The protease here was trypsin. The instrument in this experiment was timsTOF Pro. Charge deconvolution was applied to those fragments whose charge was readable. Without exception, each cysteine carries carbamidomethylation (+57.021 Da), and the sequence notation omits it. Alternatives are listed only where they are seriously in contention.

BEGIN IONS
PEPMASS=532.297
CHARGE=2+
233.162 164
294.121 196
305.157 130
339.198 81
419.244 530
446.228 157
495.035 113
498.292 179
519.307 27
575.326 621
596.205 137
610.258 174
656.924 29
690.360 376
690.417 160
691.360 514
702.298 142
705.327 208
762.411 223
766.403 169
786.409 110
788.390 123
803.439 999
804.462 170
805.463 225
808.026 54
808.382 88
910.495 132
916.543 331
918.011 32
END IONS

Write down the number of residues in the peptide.
Residue count: 9.

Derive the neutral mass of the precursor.
Applying (m/z − 1.00728) × 2 yields 1062.579 Da.

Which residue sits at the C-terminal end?
Residue: arginine (R).

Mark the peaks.
* 419.244 = y3
* 575.326 = y5
* 690.360 = y6
* 803.439 = y7
* 916.543 = y8
* 305.157 = y2-17
* 786.409 = y7-17
* 233.162 = a2

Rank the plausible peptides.
FLLDGVPFR, almost certain

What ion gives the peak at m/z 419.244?
That's y3 at m/z 419.244, in other words the last 3 residues (PFR), charge 1+.